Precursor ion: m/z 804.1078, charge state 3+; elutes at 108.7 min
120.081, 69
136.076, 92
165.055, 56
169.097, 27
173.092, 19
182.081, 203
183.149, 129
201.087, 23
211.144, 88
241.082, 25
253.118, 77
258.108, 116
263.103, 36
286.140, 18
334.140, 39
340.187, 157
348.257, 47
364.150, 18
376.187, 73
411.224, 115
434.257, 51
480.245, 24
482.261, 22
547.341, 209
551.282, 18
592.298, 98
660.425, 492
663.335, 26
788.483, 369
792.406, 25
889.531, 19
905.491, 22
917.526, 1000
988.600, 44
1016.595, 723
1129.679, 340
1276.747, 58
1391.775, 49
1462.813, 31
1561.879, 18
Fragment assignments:
y1 +Y 182.081
y2 +A 253.118
y5 +PIE 592.298
y6 +A 663.335
b1 +(+304.21)-E 434.257
b2 +L 547.341
b3 +I 660.425
b4 +Q 788.483
b5 +E 917.526
b6 +V 1016.595
b7 +L 1129.679
b8 +F 1276.747
b9 +D 1391.775
b10 +A 1462.813
b11 +V 1561.879
y3-H2O 364.150
a5 889.531
a6 988.600
int. AP 169.097
int. EA-CO 173.092
int. PI-CO 183.149
int. EA 201.087
int. PI 211.144
int. QE 258.108
int. FD 263.103
int. DAV 286.140
int. FDA 334.140
int. PIE 340.187
int. LFD 376.187
int. APIE 411.224
imm(F) 120.081
imm(Y) 136.076
Candidate sequences:
1) (+304.21)-ELIQEVLFDAVVSAPIEAY (99%)
Error: +0.5 ppm
Share of listed intensity explained: 95%
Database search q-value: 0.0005
Taxon: Rattus norvegicus
Order not shown by the fragments: V12-S13, P15-E17

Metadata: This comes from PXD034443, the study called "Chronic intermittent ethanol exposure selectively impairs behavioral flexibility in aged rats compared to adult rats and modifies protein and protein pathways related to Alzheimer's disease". Source organism: Rattus norvegicus. Recorded for this sample: material: hippocampus; time: aged (70 weeks old at start); tmt mix: ethanol gavage and water gavage rats; fraction: 1. Protein cleavage by trypsin. Spectra were acquired on Q Exactive HF.